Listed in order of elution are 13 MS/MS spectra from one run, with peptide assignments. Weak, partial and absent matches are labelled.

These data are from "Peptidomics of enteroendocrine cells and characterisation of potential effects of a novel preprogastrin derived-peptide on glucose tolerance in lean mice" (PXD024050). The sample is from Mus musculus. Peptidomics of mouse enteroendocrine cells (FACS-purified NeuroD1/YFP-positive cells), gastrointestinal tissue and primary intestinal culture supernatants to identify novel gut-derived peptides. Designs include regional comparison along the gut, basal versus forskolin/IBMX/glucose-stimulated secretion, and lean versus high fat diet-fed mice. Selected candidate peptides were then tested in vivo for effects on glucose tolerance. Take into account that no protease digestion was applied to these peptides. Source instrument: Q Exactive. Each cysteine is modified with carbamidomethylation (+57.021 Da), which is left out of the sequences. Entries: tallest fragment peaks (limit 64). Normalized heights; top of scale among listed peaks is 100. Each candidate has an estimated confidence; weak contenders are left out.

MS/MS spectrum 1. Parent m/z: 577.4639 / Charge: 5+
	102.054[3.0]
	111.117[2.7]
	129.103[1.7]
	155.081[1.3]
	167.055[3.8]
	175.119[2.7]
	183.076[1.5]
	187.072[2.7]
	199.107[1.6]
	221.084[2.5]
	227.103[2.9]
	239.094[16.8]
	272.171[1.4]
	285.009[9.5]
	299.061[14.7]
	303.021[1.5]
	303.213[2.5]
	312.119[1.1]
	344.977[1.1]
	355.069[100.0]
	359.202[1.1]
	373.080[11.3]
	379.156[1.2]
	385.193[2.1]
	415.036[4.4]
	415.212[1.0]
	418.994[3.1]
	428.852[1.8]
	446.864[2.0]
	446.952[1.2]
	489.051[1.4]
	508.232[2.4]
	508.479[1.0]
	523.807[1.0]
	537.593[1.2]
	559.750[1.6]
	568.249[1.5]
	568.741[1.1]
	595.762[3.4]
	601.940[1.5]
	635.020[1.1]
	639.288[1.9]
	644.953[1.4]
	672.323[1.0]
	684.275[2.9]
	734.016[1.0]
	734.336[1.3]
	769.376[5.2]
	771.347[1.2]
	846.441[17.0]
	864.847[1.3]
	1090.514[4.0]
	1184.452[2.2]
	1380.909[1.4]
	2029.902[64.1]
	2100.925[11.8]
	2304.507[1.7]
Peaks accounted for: 175.119 = y1, 303.213 = y2, 359.202 = y5(2+), 846.441 = y6, 1090.514 = y8, 568.249 = y13(3+), 601.940 = y14(3+), 644.953 = y15(3+), 2029.902 = y16, 2100.925 = y17, 734.016 = y18(3+), 684.275 = b6, 415.212 = y6-17(2+), 672.323 = y10-18(2+), 183.076 = b2-18, 312.119 = b3-18, 102.054 = a1
First choice: EAEPEQVAPETPEDRDEDEREEKR
P(correct): 90%
Calculated monoisotopic mass: 2882.2802 Da

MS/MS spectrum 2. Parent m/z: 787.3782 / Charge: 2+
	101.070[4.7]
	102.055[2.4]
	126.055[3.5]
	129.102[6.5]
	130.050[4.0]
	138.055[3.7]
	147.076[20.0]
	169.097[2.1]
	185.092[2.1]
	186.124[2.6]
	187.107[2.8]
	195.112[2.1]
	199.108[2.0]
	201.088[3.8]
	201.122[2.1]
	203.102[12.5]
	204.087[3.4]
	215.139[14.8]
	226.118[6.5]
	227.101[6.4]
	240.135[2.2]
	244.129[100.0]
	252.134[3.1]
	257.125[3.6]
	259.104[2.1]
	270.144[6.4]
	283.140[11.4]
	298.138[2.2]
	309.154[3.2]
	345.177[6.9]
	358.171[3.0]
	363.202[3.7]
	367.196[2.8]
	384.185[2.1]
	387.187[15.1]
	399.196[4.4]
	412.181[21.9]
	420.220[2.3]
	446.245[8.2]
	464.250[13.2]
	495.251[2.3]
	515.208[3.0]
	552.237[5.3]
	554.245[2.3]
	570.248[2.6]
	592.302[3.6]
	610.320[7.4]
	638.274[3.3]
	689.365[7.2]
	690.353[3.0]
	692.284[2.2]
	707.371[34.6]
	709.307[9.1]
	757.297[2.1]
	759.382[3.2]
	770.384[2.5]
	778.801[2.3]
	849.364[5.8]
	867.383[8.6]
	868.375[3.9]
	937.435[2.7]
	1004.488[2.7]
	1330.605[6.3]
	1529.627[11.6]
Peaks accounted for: 147.076 = y1, 244.129 = y2, 345.177 = y3, 610.320 = y6, 707.371 = y7, 570.248 = b6, 867.383 = b9, 130.050 = y1-17, 226.118 = y2-18, 227.101 = y2-17, 495.251 = y5-18, 592.302 = y6-18, 689.365 = y7-18, 552.237 = b6-18, 849.364 = b9-18, 169.097 = internal-AP, 195.112 = internal-PP, 199.108 = internal-TP, 201.088 = internal-EA, 252.134 = internal-PAT-18, 270.144 = internal-PAT, 283.140 = internal-PGQ, 298.138 = internal-PEA, 363.202 = internal-APPP, 367.196 = internal-PPAT, 412.181 = internal-PGQE, 464.250 = internal-PPPAT, 638.274 = internal-PGQEPE, 101.070 = immonium Q, 102.055 = immonium E
First choice: SAPGQEPEAPPPATPQ
P(correct): 90%
Calculated monoisotopic mass: 1572.7420 Da

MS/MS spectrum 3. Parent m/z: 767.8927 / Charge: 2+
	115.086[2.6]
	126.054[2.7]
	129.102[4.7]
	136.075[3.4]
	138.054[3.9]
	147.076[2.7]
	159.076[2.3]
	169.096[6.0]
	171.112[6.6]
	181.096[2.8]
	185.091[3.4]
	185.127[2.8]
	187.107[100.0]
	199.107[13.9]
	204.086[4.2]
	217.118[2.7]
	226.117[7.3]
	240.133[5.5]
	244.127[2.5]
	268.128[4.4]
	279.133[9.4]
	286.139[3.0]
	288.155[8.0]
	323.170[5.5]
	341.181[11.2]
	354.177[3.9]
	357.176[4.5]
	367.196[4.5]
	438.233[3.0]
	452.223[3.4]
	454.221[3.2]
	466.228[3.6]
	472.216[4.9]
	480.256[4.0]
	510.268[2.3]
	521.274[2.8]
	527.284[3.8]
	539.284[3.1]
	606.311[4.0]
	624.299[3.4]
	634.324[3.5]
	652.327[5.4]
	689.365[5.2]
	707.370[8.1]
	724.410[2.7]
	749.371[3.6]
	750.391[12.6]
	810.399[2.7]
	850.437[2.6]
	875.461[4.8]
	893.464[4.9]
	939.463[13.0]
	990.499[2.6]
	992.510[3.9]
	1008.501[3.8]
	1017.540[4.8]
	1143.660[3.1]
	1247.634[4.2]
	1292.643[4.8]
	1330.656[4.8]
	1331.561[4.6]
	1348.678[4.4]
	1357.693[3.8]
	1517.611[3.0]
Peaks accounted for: 187.107 = y2, 288.155 = y3, 527.284 = y6, 893.464 = y10, 159.076 = b2, 357.176 = b4, 454.221 = b5, 810.399 = b9, 1008.501 = b11, 1247.634 = b14, 1348.678 = b15, 169.096 = y2-18, 341.181 = y4-18, 707.370 = y8-18, 875.461 = y10-18, 624.299 = b7-18, 990.499 = b11-18, 1330.656 = b15-18, 171.112 = internal-PT-28, 181.096 = internal-PT-18, 185.091 = internal-PS, 199.107 = internal-PT, 226.117 = internal-AAT-18, 240.133 = internal-PAA, 244.127 = internal-AAT, 268.128 = internal-TPS-18, 286.139 = internal-TPS, 367.196 = internal-APTP, 438.233 = internal-PTPAA, 539.284 = internal-PTPAAT
First choice: SAPTPSTPAPTPAATPA
P(correct): 99%
Calculated monoisotopic mass: 1533.7675 Da

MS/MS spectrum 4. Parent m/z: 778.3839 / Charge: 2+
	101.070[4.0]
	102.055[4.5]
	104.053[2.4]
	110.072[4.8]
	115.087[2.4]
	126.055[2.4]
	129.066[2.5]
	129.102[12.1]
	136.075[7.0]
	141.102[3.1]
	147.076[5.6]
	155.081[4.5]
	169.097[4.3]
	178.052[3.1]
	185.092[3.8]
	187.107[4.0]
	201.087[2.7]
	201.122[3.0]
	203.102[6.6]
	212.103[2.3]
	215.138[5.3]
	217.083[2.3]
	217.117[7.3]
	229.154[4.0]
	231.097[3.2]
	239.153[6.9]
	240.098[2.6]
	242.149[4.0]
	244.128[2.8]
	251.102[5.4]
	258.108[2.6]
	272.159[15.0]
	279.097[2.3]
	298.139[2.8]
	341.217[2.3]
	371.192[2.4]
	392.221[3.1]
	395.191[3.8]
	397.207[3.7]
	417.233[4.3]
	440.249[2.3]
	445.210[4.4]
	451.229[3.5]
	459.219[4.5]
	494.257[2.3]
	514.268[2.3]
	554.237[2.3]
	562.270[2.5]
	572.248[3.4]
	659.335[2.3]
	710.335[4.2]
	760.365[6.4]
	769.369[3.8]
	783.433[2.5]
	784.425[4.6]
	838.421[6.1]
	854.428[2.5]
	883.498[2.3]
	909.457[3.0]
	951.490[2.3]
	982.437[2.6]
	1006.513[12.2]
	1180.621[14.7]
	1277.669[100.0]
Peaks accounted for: 272.159 = y3, 440.249 = y5, 784.425 = y8, 1180.621 = y12, 1277.669 = y13, 279.097 = b2, 251.102 = a2, 141.102 = internal-PA-28, 155.081 = internal-PG, 169.097 = internal-PA, 201.087 = internal-AE, 201.122 = internal-VT, 217.083 = internal-TD, 244.128 = internal-DK, 298.139 = internal-PAE, 395.191 = internal-PPAE, 397.207 = internal-PAEV, 494.257 = internal-PPAEV, 102.055 = immonium E, 136.075 = immonium Y
First choice: DYPPAEVTDKPAPGV
P(correct): 90%
Calculated monoisotopic mass: 1554.7566 Da

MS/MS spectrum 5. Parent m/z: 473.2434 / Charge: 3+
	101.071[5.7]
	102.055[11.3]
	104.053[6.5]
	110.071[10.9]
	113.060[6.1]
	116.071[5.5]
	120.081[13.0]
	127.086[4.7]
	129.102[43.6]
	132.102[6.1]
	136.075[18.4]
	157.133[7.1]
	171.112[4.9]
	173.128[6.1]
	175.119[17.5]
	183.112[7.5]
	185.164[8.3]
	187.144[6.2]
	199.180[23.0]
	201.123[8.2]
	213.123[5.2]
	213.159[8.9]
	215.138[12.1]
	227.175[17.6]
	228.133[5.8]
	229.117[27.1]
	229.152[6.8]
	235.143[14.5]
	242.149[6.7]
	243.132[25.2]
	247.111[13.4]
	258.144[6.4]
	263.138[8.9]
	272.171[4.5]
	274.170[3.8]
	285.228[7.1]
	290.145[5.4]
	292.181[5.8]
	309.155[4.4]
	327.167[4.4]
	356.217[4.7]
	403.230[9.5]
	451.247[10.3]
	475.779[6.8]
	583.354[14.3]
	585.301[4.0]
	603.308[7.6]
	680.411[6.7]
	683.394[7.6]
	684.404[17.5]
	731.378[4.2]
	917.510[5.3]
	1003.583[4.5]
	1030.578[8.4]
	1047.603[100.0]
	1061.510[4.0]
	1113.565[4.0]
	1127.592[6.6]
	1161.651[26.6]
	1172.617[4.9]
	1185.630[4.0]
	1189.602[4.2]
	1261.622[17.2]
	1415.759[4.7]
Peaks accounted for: 175.119 = y1, 290.145 = y2, 403.230 = y3, 603.308 = y5, 1061.510 = y9, 1189.602 = y10, 229.117 = b2, 585.301 = y5-18, 201.123 = a2, 102.055 = immonium E
First choice: LDKTLDEEALDR
P(correct): 90%
Calculated monoisotopic mass: 1416.7096 Da

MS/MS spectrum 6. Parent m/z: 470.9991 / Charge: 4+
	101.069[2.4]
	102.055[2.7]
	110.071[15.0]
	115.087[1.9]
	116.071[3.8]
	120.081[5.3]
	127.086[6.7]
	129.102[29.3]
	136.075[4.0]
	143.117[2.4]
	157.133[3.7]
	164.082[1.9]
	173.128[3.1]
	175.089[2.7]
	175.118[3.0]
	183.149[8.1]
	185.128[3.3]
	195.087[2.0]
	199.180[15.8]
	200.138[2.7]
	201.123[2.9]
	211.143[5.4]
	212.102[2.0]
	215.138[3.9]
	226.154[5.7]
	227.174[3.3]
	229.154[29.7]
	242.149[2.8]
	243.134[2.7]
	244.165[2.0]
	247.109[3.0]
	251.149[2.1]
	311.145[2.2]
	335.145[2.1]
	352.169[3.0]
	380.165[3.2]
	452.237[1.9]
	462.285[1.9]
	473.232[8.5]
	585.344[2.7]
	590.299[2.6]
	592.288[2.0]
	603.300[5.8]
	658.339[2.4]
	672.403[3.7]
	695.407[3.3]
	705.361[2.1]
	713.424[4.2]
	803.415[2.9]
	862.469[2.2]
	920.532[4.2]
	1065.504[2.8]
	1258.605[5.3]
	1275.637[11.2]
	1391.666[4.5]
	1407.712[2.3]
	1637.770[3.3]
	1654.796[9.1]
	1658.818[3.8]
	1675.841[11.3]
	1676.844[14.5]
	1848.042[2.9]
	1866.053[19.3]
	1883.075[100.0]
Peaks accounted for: 473.232 = y4, 1065.504 = y9, 1275.637 = y11, 1654.796 = y15, 227.174 = b2, 1258.605 = y11-17, 1637.770 = y15-17, 199.180 = a2, 110.071 = immonium H
First choice: LLANGHPILNNNHPKND
P(correct): 90%
Calculated monoisotopic mass: 1879.9653 Da

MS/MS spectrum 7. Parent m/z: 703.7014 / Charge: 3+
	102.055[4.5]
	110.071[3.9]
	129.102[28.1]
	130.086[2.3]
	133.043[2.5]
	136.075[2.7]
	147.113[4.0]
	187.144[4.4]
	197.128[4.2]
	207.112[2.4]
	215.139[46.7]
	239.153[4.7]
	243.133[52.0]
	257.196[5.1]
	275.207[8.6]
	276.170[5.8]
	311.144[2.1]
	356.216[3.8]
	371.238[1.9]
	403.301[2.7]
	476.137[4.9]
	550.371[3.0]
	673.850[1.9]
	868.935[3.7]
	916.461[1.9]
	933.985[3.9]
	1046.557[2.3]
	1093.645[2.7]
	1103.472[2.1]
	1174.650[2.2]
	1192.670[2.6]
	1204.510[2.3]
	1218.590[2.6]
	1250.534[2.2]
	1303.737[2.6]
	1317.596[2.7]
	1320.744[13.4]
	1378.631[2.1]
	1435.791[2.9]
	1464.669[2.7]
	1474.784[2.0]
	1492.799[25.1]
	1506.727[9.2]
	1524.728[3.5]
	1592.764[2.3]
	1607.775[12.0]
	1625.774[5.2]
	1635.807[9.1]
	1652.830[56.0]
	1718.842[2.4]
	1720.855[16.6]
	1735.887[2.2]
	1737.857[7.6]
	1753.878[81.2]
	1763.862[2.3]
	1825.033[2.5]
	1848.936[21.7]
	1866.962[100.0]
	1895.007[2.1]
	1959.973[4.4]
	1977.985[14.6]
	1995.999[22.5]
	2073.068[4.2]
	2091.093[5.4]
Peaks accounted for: 147.113 = y1, 275.207 = y2, 403.301 = y3, 550.371 = y4, 1320.744 = y10, 1435.791 = y11, 1492.799 = y12, 1652.830 = y13, 1753.878 = y14, 1866.962 = y15, 933.985 = y15(2+), 1995.999 = y16, 243.133 = b2, 356.216 = b3, 129.102 = y1-18, 130.086 = y1-17, 257.196 = y2-18, 1303.737 = y10-17, 1474.784 = y12-18, 1635.807 = y13-17, 868.935 = y14-17(2+), 1848.936 = y15-18, 1977.985 = y16-18, 215.139 = a2, 276.170 = internal-FK, 102.055 = immonium E, 133.043 = immonium C(cam)
First choice: LELTCGDQVCRQVFKKK
P(correct): 99%
Calculated monoisotopic mass: 2108.0871 Da

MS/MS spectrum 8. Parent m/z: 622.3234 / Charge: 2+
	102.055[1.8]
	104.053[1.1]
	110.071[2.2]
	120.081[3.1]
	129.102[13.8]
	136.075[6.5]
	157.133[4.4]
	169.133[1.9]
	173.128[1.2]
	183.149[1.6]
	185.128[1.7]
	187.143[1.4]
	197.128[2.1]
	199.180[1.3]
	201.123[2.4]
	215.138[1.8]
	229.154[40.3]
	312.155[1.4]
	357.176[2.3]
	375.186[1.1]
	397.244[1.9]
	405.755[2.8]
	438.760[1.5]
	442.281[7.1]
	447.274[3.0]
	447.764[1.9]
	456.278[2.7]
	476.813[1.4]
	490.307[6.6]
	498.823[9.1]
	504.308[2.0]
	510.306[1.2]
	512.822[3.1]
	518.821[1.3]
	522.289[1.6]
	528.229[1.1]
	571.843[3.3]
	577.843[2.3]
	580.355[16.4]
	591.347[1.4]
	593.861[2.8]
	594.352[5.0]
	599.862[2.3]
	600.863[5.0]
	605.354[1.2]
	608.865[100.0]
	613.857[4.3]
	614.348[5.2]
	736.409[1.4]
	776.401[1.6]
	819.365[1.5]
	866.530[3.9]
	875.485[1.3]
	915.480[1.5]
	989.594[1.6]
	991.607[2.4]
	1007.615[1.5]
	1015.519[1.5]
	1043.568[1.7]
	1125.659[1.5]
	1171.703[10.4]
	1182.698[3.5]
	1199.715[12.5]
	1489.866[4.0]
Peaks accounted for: none made
First choice: no peptide assigned

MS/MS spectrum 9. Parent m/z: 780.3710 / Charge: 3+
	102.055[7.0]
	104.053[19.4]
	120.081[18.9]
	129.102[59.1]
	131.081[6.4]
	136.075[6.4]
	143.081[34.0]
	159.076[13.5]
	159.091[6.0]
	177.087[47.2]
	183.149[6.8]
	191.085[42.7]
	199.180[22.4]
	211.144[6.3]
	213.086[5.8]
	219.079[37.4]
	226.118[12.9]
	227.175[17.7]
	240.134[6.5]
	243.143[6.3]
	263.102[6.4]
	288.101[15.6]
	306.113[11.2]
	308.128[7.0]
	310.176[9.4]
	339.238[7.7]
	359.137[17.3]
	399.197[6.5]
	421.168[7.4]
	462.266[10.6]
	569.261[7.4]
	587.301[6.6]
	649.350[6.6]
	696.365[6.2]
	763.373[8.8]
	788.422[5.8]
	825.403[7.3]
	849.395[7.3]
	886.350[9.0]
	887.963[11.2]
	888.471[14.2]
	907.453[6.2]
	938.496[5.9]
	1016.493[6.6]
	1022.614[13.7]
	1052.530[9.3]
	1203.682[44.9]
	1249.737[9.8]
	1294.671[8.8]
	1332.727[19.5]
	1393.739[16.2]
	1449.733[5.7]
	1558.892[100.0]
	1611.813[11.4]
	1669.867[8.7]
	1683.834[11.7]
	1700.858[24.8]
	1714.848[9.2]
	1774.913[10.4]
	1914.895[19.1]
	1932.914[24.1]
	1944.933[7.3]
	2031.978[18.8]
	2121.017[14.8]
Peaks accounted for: 177.087 = y2, 308.128 = y3, 763.373 = y7, 1700.858 = y15, 2121.017 = y19, 219.079 = b2, 306.113 = b3, 1932.914 = b17, 2031.978 = b18, 1016.493 = b18(2+), 159.076 = y2-18, 1683.834 = y15-17, 1944.933 = y17-18, 288.101 = b3-18, 359.137 = b4-18, 1914.895 = b17-18, 191.085 = a2, 339.238 = internal-PLK, 421.168 = internal-SAFD, 696.365 = internal-PLKNQD, 102.055 = immonium E, 104.053 = immonium M, 120.081 = immonium F
First choice: SMSAFDPLKNQDEINKNVMSA
P(correct): 90%
Calculated monoisotopic mass: 2338.0933 Da

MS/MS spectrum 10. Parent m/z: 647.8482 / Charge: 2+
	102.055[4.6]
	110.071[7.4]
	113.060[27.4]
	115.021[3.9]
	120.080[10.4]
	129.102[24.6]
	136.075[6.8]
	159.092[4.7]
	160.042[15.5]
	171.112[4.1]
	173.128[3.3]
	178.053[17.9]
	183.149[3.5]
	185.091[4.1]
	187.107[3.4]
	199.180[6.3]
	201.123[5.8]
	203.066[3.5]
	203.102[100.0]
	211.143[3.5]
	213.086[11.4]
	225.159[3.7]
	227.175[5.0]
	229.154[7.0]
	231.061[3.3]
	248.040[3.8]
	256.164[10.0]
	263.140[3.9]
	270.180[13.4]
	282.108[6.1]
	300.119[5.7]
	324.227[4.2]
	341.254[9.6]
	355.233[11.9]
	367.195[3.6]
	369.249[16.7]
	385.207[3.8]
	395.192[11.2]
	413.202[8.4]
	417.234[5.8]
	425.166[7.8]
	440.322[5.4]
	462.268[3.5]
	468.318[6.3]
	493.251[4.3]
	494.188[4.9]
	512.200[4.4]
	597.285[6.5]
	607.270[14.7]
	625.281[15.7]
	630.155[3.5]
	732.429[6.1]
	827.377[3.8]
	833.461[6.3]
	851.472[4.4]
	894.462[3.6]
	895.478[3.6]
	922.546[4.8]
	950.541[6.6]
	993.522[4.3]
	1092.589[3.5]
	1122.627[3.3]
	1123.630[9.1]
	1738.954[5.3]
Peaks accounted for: 203.102 = y2, 827.377 = y8, 171.112 = b2, 270.180 = b3, 369.249 = b4, 468.318 = b5, 1092.589 = b11, 185.091 = y2-18, 385.207 = y4-18, 597.285 = y6-18, 341.254 = a4, 440.322 = a5, 256.164 = internal-GVV, 282.108 = internal-PDS-18, 300.119 = internal-PDS, 355.233 = internal-GVVV, 413.202 = internal-PDSL, 425.166 = internal-PDPD, 512.200 = internal-PDPDS, 625.281 = internal-PDPDSL
First choice: IGVVVPDPDSLPS
P(correct): 90%
Calculated monoisotopic mass: 1293.6816 Da

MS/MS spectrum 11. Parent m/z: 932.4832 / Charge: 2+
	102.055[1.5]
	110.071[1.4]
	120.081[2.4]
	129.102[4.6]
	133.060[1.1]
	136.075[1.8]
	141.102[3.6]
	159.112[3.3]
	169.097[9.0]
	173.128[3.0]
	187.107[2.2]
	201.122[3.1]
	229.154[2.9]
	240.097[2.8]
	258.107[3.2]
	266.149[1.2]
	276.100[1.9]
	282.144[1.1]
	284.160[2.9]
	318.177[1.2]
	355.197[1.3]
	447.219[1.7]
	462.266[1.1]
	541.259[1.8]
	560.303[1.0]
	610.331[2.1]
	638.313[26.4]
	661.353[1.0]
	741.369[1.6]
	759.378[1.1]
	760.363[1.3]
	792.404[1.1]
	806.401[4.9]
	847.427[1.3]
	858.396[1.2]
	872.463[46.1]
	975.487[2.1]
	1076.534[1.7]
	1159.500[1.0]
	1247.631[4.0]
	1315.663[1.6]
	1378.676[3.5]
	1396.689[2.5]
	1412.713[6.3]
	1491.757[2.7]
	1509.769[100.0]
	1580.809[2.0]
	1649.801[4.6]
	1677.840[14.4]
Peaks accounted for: 872.463 = y7, 1315.663 = y11, 1412.713 = y12, 1509.769 = y13, 1580.809 = y14, 187.107 = b2, 284.160 = b3, 355.197 = b4, 1491.757 = y13-18, 169.097 = b2-18, 266.149 = b3-18, 792.404 = b15-18(2+), 159.112 = a2, 282.144 = internal-PPS, 541.259 = internal-PSQLD, 610.331 = internal-PRQVE, 638.313 = internal-PPSQLD, 741.369 = internal-PRQVEM, 102.055 = immonium E
First choice: SVPAPPSQLDPRQVEMI
P(correct): 90%
Calculated monoisotopic mass: 1862.9560 Da

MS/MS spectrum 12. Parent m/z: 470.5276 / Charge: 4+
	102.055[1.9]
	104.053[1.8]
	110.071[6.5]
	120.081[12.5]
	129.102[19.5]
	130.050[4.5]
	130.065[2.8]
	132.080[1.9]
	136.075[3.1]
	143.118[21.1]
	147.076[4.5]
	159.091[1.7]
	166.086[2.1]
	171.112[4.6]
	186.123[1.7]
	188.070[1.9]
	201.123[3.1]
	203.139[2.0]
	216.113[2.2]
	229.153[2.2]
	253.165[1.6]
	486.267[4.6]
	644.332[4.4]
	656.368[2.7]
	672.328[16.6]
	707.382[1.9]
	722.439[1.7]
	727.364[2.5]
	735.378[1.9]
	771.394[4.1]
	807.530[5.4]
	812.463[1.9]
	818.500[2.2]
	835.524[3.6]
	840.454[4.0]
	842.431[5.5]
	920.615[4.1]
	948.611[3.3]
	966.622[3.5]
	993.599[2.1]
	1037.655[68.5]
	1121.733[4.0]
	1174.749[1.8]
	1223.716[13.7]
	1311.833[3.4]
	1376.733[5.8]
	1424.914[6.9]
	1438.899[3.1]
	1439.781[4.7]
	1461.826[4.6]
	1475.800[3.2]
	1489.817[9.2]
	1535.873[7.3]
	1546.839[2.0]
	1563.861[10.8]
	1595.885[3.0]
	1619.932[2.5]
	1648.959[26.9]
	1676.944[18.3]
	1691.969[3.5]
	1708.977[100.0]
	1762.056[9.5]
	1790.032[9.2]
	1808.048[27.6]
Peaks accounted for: 203.139 = y2, 1037.655 = y10, 1223.716 = y12, 1439.781 = y14, 1595.885 = y15, 1708.977 = y16, 1808.048 = y17, 171.112 = b2, 656.368 = b6, 842.431 = b8, 1563.861 = b15, 1676.944 = b16, 1790.032 = b17, 1691.969 = y16-17, 1475.800 = b14-17, 1546.839 = b15-17, 143.118 = a2, 1535.873 = a15, 1648.959 = a16, 486.267 = internal-LRTD, 102.055 = immonium E
First choice: AVLRTDGEPRARLGALLA
P(correct): 99%
Calculated monoisotopic mass: 1878.0799 Da

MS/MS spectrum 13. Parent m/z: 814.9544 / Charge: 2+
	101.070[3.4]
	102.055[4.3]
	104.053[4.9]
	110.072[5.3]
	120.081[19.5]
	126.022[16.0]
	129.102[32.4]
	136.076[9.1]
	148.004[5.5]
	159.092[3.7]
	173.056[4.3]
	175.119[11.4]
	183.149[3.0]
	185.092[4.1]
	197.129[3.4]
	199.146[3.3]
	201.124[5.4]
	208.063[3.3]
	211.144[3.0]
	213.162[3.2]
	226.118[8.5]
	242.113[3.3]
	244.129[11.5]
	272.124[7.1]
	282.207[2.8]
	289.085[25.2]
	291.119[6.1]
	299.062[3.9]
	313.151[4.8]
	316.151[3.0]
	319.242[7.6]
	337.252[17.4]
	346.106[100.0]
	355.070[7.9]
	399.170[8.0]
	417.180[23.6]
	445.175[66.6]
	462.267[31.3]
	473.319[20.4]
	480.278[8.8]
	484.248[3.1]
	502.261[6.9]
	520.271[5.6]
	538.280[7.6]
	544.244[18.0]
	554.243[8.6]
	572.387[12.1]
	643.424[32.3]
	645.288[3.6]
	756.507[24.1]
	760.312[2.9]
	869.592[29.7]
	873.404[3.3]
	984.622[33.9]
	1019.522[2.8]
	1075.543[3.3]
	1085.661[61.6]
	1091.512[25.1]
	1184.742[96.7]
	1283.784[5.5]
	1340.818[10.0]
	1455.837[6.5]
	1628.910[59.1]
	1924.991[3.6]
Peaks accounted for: 643.424 = y5, 756.507 = y6, 984.622 = y8, 1085.661 = y9, 1184.742 = y10, 445.175 = b4, 544.244 = b5, 645.288 = b6, 873.404 = b8, 102.055 = a1, 417.180 = a4, 1628.910 = parent, 101.070 = immonium Q, 104.053 = immonium M
First choice: EM[Oxidation]APVTIDLVKRQL
P(correct): 70%
Other contenders: EM[Oxidation]PAVTIDLVKRQL - 10%; EM[Oxidation]APVTDILVKRQL - 5%
Two adjacent residues could be the other way round.